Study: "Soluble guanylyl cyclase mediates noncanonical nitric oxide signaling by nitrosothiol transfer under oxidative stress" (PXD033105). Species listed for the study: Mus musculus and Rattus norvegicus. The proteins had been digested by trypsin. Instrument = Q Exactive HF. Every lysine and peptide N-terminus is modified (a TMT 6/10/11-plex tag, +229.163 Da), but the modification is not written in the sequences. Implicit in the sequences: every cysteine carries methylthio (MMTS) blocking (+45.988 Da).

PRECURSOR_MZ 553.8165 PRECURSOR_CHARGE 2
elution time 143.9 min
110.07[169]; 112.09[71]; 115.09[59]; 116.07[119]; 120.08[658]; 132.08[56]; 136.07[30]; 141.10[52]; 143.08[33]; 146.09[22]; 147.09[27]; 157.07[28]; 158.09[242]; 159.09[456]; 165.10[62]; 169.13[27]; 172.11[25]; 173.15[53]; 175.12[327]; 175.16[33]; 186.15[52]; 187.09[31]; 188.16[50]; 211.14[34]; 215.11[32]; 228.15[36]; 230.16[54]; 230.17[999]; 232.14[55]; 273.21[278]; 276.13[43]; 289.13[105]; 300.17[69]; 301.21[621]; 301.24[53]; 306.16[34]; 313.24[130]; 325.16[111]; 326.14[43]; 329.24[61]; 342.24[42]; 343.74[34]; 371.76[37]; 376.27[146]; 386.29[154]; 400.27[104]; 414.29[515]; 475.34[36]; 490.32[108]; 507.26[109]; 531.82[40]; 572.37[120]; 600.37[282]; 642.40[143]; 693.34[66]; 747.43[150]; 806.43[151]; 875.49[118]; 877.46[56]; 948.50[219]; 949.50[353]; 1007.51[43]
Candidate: ALWFQGR
Estimated confidence: confident, 99%
Also possible: n/a
Formula: C50[13C]4H80N13[15N]O11; Error: -4.6 ppm; Bonds covered: 6 of 6; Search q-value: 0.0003; Observed mass: 1105.618 Da
Fragment annotation: tag ion at 230.17, immonium F at 120.08, b1+ at 301.21, b2+ at 414.29, immonium W at 159.09, y1+ at 175.12, b3+ at 600.37, a1+ at 273.21, y1-NH3+ at 158.09, a2+ at 386.29, y6+ at 806.43, b4+ at 747.43, a3+ at 572.37, b5+ at 875.49, y4+ at 507.26, immonium R-NH3 at 112.09, internal LW at 300.17, y5+ at 693.34, y2+ at 232.14, internal FQ at 276.13, y2-NH3+ at 215.11